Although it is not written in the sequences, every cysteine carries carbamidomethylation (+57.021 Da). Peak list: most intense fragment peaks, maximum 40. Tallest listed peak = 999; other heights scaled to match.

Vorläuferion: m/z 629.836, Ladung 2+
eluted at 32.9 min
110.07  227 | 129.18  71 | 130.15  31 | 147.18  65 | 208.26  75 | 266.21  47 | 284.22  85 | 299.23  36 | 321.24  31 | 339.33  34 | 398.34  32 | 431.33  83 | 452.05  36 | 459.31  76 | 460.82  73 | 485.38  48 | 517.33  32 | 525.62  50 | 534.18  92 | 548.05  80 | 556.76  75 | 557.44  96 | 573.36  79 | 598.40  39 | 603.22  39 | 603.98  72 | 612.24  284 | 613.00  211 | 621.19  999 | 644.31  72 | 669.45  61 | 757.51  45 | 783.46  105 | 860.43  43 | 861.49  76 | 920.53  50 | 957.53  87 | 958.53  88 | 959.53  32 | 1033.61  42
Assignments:
147.18,y1+ +K
284.22,y2+ +H
398.34,y3+ +N
485.38,y4+ +S
598.40,y5+ +L
669.45,y6+ +A
783.46,y7+ +N
920.53,y8+ +H
460.82,y8++
1033.61,y9+ +L
517.33,y9++
339.33,b3+ +QPL
861.49,b8+
431.33,b8++
129.18,y1-H2O+
266.21,y2-H2O+
208.26,b2-H2O+
321.24,b3-H2O+
459.31,b4-NH3+
573.36,b5-NH3+
644.31,b6-NH3+
757.51,b7-NH3+
957.53,b9-H2O+
958.53,b9-NH3+
621.19,p-H2O++
110.07,immonium H
959.53,b9-NH3+ iso1
Putative IDs: {"QPLHNALSNHK": "99%"}
Mods: none; Calculated monoisotopic mass: 1257.6578 Da; Intensity explained: 71%; Cleavages seen: 9 of 10; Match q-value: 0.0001; Source protein: Putative major capsid protein (SPN3US_0075, G5DEG8); Protein positions: 203-213; Order not fixed by the main ion series: Q1-P2

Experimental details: The sample derives from Salmonella phage SPN3US. Sample conditions: material: cells; medium: M9CA medium with glucose. The peptides result from digestion with trypsin. The instrument was Orbitrap Fusion Lumos. Fragment m/z values are accurate only to about 0.5.